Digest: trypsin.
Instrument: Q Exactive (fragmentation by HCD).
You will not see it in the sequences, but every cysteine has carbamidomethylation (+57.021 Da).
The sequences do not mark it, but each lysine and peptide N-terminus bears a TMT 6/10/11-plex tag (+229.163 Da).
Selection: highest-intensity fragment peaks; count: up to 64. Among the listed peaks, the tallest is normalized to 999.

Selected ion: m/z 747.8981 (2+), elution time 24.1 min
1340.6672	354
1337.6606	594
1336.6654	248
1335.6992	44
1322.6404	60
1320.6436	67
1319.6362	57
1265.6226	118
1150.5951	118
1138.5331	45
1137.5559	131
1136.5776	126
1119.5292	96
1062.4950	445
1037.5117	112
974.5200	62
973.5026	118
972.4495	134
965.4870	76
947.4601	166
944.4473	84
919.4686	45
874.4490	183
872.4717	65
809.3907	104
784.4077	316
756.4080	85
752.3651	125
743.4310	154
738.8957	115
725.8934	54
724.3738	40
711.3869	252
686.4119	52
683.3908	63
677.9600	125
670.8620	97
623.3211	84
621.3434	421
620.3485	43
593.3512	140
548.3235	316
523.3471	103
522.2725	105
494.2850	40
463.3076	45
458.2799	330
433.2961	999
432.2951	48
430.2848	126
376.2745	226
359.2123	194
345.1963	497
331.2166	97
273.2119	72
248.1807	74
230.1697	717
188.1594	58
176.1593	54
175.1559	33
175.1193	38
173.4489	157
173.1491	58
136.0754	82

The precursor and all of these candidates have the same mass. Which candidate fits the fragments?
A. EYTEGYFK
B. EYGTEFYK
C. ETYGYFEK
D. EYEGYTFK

Pick A, EYTEGYFK. Totals of matched b and y ions: 14 for A, 8 for B, 6 for C and 8 for D.

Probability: 99%
Assigned peaks: imm. Y at 136.0754, tag ion at 230.1697, a1 at 331.2166, b1 at 359.2123, y1 at 376.2745, a2 at 494.2850, b2 at 522.2725, y2 at 523.3471, b3 at 623.3211, y3 at 686.4119, a4 at 724.3738, parent-H2O²⁺ at 738.8957, y4 at 743.4310, b4 at 752.3651, b5 at 809.3907, y5 at 872.4717, b6 at 972.4495, y6 at 973.5026, b7 at 1119.5292, y7 at 1136.5776